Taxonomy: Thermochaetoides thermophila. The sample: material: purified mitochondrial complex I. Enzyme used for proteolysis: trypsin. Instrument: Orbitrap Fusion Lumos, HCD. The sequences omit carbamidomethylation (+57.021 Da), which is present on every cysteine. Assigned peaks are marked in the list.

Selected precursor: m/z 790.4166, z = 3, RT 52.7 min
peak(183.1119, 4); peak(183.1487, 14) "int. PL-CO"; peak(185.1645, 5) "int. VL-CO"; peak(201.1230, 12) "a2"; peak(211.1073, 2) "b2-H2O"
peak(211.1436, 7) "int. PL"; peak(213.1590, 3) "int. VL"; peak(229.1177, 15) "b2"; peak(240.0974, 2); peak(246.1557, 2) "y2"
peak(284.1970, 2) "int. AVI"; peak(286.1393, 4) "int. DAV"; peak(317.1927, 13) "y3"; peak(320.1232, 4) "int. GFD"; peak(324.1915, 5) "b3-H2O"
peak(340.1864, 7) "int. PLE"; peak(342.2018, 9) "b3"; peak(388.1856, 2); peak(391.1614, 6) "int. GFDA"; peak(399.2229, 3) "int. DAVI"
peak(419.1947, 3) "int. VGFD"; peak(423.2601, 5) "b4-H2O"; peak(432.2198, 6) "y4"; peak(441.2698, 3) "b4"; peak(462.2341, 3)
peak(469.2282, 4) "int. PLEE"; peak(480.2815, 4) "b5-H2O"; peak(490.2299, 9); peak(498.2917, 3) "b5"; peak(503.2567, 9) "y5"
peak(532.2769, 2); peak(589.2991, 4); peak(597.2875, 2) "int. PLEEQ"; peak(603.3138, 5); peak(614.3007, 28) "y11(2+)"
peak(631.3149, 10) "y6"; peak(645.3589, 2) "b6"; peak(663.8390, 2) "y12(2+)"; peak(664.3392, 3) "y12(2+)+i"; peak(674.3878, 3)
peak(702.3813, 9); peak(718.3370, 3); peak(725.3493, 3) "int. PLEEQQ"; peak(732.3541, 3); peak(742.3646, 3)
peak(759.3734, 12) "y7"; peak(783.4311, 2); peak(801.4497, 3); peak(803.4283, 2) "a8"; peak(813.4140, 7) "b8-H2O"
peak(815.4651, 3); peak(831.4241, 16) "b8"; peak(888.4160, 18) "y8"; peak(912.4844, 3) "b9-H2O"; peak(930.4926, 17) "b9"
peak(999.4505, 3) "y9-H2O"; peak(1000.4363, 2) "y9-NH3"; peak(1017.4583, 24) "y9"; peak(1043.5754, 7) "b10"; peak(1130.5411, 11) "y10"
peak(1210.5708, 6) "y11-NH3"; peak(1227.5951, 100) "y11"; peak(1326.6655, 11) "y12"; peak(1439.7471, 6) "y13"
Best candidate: EVLVGFDAVIVPLEEQQADAAR [99%]
Modified residues: none; Formula: C105H169N27O35; Calculated mass: 2368.2274 Da; Error: +0.2 ppm; Intensity explained: 88%; From protein: GB1/RHD3-type G domain-containing protein (SEY1, G0RYQ1); Position in protein: 329-350; Organism: Chaetomium thermophilum; Observed mass: 2368.228 Da